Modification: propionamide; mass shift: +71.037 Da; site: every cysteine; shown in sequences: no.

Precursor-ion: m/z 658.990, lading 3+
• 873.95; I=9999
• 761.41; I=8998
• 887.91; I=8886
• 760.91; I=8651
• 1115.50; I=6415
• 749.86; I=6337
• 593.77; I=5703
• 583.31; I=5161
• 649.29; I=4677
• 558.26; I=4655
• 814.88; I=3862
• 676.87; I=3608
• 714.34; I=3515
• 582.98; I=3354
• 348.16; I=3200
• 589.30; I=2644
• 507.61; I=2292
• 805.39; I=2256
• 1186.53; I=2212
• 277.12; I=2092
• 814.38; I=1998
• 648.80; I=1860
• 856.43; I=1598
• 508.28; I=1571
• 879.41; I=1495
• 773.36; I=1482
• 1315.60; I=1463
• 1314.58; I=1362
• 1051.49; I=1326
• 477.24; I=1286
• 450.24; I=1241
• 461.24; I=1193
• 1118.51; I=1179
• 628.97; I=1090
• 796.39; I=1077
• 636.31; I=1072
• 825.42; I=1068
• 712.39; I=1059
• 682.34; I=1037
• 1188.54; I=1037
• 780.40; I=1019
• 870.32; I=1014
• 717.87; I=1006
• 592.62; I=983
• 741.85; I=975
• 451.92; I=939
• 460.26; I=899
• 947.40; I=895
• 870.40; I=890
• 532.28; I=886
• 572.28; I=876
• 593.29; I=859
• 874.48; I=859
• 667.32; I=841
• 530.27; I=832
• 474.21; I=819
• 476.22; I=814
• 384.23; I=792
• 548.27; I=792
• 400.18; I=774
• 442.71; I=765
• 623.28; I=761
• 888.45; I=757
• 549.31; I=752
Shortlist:
- TVFEALQAPACHENM[+15.9949]VK (0.99)
Mods: oxidation on M15
Matched intensity: 49%
Bond coverage: 10 of 16
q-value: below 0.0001
From protein: AP-2 complex subunit alpha-1 (AP2A1, O95782)
Order not shown by the fragments: T1-V2, P9-A10, E13-K17
Peak assignments: {"int(FE)": 277.12, "int(FEA)": 348.16, "int(ALQA)": 384.23, "int(FEAL)": 461.24, "y7++": 474.21, "b4": 477.24, "b5-H2O": 530.27, "b5": 548.27, "y9++": 558.26, "y10++": 593.77, "y5": 636.31, "y11-H2O++": 648.80, "y11-NH3++": 649.29, "y12-CH4SO++": 682.34, "y12++": 714.34, "y13++": 749.86, "y6": 773.36, "y14-H2O++": 805.39, "y14++": 814.38, "y14++ 13C": 814.88, "y15-NH3++": 879.41, "y15++": 887.91, "y7": 947.40, "y9-CH4SO": 1051.49, "y9": 1115.50, "y10": 1186.53, "y11": 1314.58}

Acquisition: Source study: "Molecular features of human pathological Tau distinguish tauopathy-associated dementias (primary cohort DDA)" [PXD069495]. The sample was obtained from Homo sapiens. The sample: material: cerebral cortex; clinical group: chronic traumatic encephalopathy; extract: sarkosyl-insoluble fraction. Protein cleavage by trypsin. Data were collected on timsTOF Pro.